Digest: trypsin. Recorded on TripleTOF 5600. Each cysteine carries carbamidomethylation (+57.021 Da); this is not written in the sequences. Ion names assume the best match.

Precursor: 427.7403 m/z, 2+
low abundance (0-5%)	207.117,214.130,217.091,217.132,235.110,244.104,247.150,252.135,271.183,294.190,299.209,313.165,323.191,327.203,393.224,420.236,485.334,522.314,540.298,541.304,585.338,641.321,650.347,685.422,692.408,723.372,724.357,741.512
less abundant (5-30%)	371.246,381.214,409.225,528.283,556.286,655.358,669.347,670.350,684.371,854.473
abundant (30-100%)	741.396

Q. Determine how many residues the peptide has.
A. 8 residues in total.

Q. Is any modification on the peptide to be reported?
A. No modifications to list.

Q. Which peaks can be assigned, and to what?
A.
* 741.40 = y(7)
* 684.37 = y(6)
* 528.28 = y(4)
* 854.47 = p
* 381.21 = y(3)
* 299.21 = a(4)
* 327.20 = b(4)
* 235.11 = int FS

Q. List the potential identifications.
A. IGGVFSFK (high)

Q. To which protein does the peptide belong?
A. Podocan (podn, A0A8C7TRK0), residues 50 to 57.

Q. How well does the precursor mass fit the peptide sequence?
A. Using the theoretical m/z of 427.7422, one obtains an error of -4.4 ppm.

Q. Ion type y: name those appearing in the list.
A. y3, y4, y6 and y7.

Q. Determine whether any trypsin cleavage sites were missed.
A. None present.